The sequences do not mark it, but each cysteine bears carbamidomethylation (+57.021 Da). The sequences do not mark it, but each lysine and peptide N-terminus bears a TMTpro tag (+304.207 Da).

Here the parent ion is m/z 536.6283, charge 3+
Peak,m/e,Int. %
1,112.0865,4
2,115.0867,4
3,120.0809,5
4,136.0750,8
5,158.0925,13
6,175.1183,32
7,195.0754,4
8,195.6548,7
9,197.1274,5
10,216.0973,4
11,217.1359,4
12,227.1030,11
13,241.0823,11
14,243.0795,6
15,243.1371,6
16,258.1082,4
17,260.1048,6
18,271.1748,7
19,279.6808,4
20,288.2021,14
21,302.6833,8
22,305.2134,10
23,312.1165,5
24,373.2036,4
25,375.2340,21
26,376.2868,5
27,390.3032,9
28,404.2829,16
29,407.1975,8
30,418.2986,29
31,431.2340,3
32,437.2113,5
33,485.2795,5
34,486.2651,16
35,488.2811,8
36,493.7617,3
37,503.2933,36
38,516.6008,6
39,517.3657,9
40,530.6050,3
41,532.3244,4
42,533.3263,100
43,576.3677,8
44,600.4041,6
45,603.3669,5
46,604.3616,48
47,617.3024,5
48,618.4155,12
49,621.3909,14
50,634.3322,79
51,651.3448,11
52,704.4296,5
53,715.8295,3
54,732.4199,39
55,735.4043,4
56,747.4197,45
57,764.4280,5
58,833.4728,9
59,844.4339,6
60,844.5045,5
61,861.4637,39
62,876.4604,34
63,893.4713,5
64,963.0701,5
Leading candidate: IDAQEIMQSLR
Conf.: 0.99
PTMs: only the fixed ones | Error: -2.6 ppm | Bond coverage: 10 of 10 | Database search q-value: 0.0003 | From protein: Mitochondrial adenyl nucleotide antiporter SLC25A25 (SLC25A25, Q6KCM7) | Protein positions: 98-108 | Organism: Homo sapiens
Assigned peaks: 533.3263: b2 | 634.3322: y5 | 604.3616: b3 | 747.4197: y6 | 732.4199: b4 | 861.4637: b5 | 503.2933: y4 | 876.4604: y7 | 175.1183: y1 | 418.2986: b1 | 375.2340: y3 | 486.2651: y4-NH3 | 288.2021: y2 | 158.0925: y1-NH3 | 305.2134: tag ion | 390.3032: a1 | 833.4728: a5 | 576.3677: a3 | 271.1748: y2-NH3 | 844.4339: b5-NH3 | 260.1048: internal-MQ | 704.4296: a4 | 617.3024: y5-NH3 | 485.2795: y4-H2O | 112.0865: Imm-R-NH3 | 258.1082: internal-QE | 216.0973: internal-QS | 493.7617: y8-H2O(2+)
Another precursor seems to contribute: VLTPELYAELR, 3+, precursor 536.65. Ions: 488.2811: y4 | 517.3657: b2 | 618.4155: b3 | 651.3448: y5 | 764.4280: y6 | 844.5045: b5 | 893.4713: y7

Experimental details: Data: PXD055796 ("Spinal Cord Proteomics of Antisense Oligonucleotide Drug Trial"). The specimen is from Homo sapiens. Experimental condition: run type: fraction series; material: spinal cord tissue; extract: high-pH reversed-phase peptide fraction; fraction: 87. Protease used: trypsin. Which instrument and fragmentation? Orbitrap Astral and HCD.